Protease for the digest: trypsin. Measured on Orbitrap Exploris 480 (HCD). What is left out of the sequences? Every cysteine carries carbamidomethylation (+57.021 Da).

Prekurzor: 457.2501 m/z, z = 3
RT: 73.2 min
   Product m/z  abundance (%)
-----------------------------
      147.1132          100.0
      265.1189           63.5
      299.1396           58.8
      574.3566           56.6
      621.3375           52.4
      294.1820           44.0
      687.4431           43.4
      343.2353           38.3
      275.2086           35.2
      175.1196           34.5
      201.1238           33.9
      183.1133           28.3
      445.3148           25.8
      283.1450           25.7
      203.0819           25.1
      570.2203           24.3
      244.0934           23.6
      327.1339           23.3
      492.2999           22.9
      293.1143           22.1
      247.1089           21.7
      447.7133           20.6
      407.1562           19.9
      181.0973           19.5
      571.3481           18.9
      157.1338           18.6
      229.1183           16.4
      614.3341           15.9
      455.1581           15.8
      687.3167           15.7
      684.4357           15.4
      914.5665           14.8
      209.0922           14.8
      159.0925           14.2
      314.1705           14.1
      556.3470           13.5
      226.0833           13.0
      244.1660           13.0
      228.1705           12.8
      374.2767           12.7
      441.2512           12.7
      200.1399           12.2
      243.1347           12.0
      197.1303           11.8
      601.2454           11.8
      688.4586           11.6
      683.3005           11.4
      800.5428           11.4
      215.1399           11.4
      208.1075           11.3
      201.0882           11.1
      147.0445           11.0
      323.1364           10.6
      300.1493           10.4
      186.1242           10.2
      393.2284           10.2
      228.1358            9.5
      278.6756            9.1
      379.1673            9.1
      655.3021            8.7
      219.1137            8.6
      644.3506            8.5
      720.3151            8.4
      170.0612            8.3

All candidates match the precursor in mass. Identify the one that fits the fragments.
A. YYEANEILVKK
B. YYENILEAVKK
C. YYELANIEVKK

B, YYENILEAVKK. In terms of matched b and y ions, the counts are 5 for A, 10 for B and 5 for C.

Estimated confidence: confident, 99%
Peaks accounted for: 147.1132: y1 | 275.2086: y2 | 278.6756: y5-18^2 | 299.1396: a2 | 314.1705: int(LEA) | 327.1339: b2 | 374.2767: y3 | 407.1562: int(YEN) | 445.3148: y4 | 556.3470: y5-18 | 570.2203: b4 | 574.3566: y5 | 683.3005: b5 | 687.4431: y6 | 914.5665: y8